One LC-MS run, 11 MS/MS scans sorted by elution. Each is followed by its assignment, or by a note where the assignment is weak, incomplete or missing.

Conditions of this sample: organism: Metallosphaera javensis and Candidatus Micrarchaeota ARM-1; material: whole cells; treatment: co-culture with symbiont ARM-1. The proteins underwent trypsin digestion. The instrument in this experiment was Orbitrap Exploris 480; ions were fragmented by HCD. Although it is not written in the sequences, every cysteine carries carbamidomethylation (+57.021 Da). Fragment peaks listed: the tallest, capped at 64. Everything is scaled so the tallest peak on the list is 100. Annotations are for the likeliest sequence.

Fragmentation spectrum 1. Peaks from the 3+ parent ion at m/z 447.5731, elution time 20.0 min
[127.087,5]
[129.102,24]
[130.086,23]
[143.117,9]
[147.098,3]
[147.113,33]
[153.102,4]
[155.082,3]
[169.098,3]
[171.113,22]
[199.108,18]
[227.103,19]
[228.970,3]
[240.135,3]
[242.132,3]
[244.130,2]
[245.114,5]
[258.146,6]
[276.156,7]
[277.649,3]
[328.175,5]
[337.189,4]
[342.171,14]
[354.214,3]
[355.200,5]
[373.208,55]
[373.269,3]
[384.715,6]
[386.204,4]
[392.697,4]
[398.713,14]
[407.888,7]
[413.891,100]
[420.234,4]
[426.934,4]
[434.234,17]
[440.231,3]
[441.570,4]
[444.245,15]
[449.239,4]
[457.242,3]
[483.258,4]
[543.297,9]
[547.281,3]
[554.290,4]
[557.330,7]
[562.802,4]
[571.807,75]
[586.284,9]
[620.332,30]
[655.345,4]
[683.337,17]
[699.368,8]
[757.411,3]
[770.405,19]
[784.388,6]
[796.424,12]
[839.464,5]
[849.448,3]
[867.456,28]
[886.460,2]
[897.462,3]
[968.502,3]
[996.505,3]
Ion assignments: y1+ +K at 147.113 | y2+ +E at 276.156 | y3+ +P at 373.208 | y4+ +A at 444.245 | y5+ +L at 557.330 | y7+ +AE at 757.411 | y8+ +E at 886.460 | y10++ +GK(+14.02) at 543.297 | y11++ +G at 571.807 | y12++ +P at 620.332 | y12+++ at 413.891 | b2+ +TP at 199.108 | b7+ at 655.345 | b7++ at 328.175 | b8+ +E at 784.388 | b8++ at 392.697 | b9+ +L at 897.462 | b9++ at 449.239 | b10+ +A at 968.502 | y1-H2O+ at 129.102 | y1-NH3+ at 130.086 | y2-H2O+ at 258.146 | y3-H2O+ at 355.200 | y11-H2O++ at 562.802 | b9-H2O++ at 440.231 | a2+ at 171.113 | p-H2O+++ at 441.570 | internal PG-CO at 127.087 | internal PG at 155.082 | internal AP at 169.098 | internal PE at 227.103 | internal PGGK(+14.02) at 354.214 | internal GGK(+14.02)E at 386.204 | internal PGGK(+14.02)E at 483.258 | internal PGGK(+14.02)EA at 554.290
Ranked matches:
1. TPGGK(+14.02)EAELAPEK (prob. 80%)
2. TPGGKE(+14.02)AELAPEK (prob. 5%)

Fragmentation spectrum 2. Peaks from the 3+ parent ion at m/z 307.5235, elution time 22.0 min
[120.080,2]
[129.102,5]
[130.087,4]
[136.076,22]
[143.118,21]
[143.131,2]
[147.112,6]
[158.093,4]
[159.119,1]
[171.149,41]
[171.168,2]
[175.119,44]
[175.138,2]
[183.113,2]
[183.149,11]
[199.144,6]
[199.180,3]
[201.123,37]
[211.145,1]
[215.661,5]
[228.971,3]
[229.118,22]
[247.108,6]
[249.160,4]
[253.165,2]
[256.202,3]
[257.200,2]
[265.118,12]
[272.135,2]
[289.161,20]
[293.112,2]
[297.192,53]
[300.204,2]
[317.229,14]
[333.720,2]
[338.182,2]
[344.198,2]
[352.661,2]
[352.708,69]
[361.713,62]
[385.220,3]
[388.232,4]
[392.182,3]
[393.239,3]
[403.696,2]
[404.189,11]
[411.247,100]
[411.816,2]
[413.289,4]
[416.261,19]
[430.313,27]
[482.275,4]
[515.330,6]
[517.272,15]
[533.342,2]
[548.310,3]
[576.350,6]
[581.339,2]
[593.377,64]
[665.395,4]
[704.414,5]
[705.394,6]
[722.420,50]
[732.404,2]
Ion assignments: y1+ +R at 175.119 | y2+ +K(+14.02) at 317.229 | y2++ at 159.119 | y3+ +L at 430.313 | y3++ at 215.661 | y4+ +Y at 593.377 | y4++ at 297.192 | y5+ +E at 722.420 | y5++ at 361.713 | y6++ +V at 411.247 | b2+ +VV at 199.144 | y1-NH3+ at 158.093 | y2-NH3+ at 300.204 | y3-NH3+ at 413.289 | y4-NH3+ at 576.350 | y5-H2O+ at 704.414 | y5-NH3+ at 705.394 | y5-H2O++ at 352.708 | a2+ at 171.149 | internal VE-CO at 201.123 | internal VE at 229.118 | internal LK(+14.02) at 256.202 | internal EY-CO at 265.118 | internal EY at 293.112 | internal VEY at 392.182 | internal EYLK(+14.02) at 548.310 | imm Y at 136.076
Ranked matches:
1. VVEYLK(+14.02)R (prob. 90%)
Theoretical neutral mass: 919.5491 Da

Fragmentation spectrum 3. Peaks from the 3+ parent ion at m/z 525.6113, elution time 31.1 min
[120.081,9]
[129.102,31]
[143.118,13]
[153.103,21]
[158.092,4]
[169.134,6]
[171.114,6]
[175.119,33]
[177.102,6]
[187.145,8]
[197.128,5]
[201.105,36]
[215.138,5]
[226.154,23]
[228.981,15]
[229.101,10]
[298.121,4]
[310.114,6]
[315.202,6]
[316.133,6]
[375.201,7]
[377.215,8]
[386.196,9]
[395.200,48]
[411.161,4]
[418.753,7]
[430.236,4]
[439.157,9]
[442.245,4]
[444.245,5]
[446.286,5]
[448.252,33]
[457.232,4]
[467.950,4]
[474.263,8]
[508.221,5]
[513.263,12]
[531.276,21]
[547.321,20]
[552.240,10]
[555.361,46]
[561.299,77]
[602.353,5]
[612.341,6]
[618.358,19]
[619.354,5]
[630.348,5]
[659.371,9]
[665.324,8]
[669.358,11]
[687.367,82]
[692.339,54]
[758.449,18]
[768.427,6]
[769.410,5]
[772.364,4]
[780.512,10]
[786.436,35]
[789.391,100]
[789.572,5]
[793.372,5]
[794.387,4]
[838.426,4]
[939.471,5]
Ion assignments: y1+ +R at 175.119 | y3+ +AE at 375.201 | y4+ +V at 474.263 | y5+ +S at 561.299 | y6+ +M at 692.339 | y7+ +P at 789.391 | y7++ at 395.200 | b3+ +K(+14.02)TA at 315.202 | b4+ +E at 444.245 | b5+ +S at 531.276 | b6+ +V at 630.348 | b7+ +G at 687.367 | b8+ +V at 786.436 | b9++ +P at 442.245 | y1-NH3+ at 158.092 | y7-NH3+ at 772.364 | y7-H2O++ at 386.196 | b2-H2O+ at 226.154 | b5-H2O+ at 513.263 | b6-H2O+ at 612.341 | b7-H2O+ at 669.358 | b8-H2O+ at 768.427 | b8-NH3+ at 769.410 | a6+ at 602.353 | a7+ at 659.371 | internal VA-CO at 143.118 | internal VP-CO at 169.134 | internal VA at 171.114 | internal VP at 197.128 | internal PM-CO at 201.105 | internal PM at 229.101 | internal PMS-H2O at 298.121 | internal PMS at 316.133
Ranked matches:
1. K(+14.02)TAESVGVPMSVAER (prob. 85%)
Theoretical neutral mass: 1573.8134 Da

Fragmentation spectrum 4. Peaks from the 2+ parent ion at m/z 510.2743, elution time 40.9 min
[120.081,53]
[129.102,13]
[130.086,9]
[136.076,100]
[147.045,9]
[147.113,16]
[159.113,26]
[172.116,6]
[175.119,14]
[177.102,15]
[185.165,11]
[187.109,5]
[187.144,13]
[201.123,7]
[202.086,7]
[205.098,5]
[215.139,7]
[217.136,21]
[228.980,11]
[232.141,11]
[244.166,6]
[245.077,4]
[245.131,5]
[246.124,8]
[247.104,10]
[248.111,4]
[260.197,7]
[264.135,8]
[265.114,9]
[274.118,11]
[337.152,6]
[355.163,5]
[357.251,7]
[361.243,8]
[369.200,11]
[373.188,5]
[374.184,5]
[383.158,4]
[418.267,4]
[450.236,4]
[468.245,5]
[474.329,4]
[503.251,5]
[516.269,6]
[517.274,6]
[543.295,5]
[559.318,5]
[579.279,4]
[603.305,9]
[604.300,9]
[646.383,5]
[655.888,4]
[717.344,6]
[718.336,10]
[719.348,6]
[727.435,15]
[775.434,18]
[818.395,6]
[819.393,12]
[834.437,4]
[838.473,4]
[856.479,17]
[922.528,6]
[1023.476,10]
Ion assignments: -
Ranked matches: unidentified

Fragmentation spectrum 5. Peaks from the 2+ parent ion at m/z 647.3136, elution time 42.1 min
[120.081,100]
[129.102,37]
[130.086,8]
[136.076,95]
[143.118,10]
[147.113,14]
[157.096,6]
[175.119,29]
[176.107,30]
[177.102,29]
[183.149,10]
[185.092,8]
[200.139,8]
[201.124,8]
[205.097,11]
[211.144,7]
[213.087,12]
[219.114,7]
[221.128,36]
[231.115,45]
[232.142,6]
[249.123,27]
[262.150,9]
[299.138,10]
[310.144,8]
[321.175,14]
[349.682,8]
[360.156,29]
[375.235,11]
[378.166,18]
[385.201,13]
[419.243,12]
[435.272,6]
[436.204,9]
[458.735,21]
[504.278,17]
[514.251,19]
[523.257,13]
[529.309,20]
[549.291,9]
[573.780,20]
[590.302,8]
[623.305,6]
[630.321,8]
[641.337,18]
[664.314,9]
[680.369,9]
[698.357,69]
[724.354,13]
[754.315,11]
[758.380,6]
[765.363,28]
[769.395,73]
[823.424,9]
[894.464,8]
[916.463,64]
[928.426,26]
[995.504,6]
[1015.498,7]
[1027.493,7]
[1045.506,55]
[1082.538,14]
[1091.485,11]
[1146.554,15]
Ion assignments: y1+ +R at 175.119 | y2+ +S at 262.150 | y3+ +L at 375.235 | y4+ +E at 504.278 | y5+ +H at 641.337 | y5++ at 321.175 | y6+ +G at 698.357 | y6++ at 349.682 | y7+ +A at 769.395 | y7++ at 385.201 | y8+ +F at 916.463 | y8++ at 458.735 | y9+ +E at 1045.506 | y9++ at 523.257 | y10+ +T at 1146.554 | y10++ at 573.780 | b2+ +FT at 249.123 | b3+ +E at 378.166 | y9-H2O+ at 1027.493 | y9-H2O++ at 514.251 | b2-H2O+ at 231.115 | b3-H2O+ at 360.156 | a2+ at 221.128 | internal LS at 201.124 | internal FA at 219.114 | imm F at 120.081
Ranked matches:
1. FTEFAGHELSR (prob. 99%)
Theoretical neutral mass: 1292.6149 Da | Peptide ends: one end was not made by the enzyme

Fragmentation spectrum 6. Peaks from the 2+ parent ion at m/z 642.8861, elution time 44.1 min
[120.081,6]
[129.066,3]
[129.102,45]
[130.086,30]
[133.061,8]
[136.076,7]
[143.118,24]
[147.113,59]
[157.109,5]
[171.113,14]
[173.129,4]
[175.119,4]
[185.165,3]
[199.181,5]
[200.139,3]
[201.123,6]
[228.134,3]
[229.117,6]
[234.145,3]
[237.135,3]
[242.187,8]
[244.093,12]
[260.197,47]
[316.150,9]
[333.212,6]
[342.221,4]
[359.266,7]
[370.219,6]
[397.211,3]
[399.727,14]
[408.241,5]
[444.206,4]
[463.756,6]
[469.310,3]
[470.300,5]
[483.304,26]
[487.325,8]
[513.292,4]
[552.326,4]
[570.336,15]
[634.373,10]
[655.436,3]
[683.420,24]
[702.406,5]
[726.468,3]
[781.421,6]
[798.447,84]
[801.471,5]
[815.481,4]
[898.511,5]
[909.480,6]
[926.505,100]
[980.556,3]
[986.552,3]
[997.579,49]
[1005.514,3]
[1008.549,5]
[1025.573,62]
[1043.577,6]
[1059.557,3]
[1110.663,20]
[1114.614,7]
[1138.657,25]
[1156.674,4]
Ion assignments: -
Ranked matches: no confident match

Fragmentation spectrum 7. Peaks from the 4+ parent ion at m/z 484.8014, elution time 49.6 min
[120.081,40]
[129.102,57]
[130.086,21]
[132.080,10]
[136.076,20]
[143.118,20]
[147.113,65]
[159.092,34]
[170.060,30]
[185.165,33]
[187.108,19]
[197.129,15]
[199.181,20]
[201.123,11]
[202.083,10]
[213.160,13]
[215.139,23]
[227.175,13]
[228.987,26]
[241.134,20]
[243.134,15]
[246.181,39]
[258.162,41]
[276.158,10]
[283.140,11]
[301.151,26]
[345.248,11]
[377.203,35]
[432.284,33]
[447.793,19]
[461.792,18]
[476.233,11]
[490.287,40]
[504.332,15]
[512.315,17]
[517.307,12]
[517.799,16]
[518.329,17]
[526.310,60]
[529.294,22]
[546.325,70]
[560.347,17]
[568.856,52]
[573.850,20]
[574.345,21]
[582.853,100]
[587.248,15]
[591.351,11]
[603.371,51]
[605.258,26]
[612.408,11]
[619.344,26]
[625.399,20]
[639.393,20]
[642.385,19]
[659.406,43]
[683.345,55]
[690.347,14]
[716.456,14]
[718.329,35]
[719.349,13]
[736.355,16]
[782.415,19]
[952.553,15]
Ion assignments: y1+ +K at 147.113 | y2+ +V at 246.181 | y3+ +V at 345.248 | y4+ +S at 432.284 | y5+ +N at 546.325 | y6+ +L at 659.406 | b2+ +LV at 213.160 | b5+ +K(+14.02)EK at 612.408 | b8++ +PNV at 461.792 | b9++ +E at 526.310 | b10++ +L at 582.853 | b11++ +I at 639.393 | y1-H2O+ at 129.102 | y1-NH3+ at 130.086 | y5-NH3+ at 529.294 | y6-NH3+ at 642.385 | b9-H2O++ at 517.307 | b9-NH3++ at 517.799 | b10-H2O++ at 573.850 | b10-NH3++ at 574.345 | a2+ at 185.165 | internal NSV-H2O at 283.140 | internal NSV at 301.151
Ranked matches:
1. LVK(+14.02)EKPNVELILNSVVK (prob. 35%)
2. LVKEK(+14.02)PNVELILNSVVK (prob. 35%)
3. LVKE(+14.02)KPNVELILNSVVK (prob. 10%)

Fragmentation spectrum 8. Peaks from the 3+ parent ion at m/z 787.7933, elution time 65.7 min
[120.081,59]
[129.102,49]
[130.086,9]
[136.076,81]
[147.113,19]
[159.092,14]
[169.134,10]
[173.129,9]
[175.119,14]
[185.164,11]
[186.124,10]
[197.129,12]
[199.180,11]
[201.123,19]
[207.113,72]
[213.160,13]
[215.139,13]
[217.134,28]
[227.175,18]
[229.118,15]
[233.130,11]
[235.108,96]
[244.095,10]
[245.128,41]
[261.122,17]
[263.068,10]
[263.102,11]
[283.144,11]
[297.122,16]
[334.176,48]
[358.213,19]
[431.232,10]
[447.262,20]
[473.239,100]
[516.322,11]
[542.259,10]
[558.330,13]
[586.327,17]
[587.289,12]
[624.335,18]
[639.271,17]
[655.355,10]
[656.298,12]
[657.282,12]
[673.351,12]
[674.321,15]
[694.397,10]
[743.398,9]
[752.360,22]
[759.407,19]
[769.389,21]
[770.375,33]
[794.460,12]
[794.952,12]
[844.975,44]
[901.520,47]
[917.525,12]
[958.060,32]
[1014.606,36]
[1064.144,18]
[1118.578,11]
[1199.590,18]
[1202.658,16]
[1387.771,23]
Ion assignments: -
Ranked matches: no reliable match

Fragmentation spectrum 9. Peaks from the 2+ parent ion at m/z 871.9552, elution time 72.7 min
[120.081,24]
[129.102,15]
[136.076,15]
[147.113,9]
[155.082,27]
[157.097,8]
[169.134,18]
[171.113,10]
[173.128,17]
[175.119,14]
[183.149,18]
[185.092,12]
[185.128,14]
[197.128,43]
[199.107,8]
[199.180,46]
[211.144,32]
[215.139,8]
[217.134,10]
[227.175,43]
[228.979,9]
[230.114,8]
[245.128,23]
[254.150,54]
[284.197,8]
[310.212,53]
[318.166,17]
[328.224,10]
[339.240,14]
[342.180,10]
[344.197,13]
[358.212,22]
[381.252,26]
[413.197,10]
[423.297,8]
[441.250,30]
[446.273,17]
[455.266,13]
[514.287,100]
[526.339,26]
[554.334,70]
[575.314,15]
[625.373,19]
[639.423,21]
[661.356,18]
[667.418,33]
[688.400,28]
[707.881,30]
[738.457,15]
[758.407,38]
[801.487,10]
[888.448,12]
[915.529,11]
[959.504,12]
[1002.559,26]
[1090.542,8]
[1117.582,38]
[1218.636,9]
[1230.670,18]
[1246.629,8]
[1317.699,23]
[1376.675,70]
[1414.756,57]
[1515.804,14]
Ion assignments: y1+ +R at 175.119 | y7+ at 888.448 | y11+ at 1376.675 | b2+ +PG at 155.082 | b3+ +V at 254.150 | b5-H2O+ at 446.273 | imm F at 120.081 | imm Y at 136.076
Ranked matches:
1. PGVIPYIDWAHTFAR (prob. 35%)

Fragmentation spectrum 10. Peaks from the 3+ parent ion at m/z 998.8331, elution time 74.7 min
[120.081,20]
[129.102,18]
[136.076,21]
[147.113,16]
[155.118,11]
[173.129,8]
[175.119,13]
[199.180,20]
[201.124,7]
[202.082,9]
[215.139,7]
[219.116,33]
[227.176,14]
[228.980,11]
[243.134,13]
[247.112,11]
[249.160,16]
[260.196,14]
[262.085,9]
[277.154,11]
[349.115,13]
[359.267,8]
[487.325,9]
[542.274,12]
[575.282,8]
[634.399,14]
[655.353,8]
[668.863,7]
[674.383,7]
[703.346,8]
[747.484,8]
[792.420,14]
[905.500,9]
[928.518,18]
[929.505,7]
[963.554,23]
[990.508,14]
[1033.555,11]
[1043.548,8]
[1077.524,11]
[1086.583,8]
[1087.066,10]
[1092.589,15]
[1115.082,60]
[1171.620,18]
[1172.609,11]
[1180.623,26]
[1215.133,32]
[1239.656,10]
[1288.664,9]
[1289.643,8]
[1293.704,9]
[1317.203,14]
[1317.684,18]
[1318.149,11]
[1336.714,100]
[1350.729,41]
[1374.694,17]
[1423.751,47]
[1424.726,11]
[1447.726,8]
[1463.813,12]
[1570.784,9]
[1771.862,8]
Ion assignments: y1+ +R at 175.119 | y6+ at 674.383 | y17++ at 928.518 | y21++ at 1115.082 | y22++ +I at 1171.620 | y23++ +S at 1215.133 | y24++ +F at 1288.664 | y26++ +DG at 1374.694 | imm F at 120.081
Ranked matches:
1. MIDGFSIGSNDLAQLTLGVDRDSEILGR with an M+2 precursor (prob. 90%)
Theoretical neutral mass: 2991.4971 Da

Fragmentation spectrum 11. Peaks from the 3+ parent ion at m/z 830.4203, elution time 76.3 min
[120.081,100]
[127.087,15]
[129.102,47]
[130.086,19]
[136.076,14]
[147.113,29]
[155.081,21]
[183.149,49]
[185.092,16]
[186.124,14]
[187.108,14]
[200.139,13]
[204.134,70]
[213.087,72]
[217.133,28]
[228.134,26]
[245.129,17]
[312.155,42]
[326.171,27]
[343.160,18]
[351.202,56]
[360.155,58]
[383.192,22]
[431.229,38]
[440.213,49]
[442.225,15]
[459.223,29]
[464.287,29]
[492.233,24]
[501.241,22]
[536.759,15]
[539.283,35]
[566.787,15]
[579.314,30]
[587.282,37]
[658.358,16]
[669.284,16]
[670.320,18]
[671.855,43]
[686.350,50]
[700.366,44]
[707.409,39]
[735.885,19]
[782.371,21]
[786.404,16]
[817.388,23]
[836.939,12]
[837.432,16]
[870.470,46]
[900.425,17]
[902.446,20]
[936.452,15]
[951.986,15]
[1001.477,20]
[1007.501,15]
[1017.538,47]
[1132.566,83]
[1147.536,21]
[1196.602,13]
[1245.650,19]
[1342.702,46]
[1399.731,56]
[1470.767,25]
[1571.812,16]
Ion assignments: -
Ranked matches: no confident match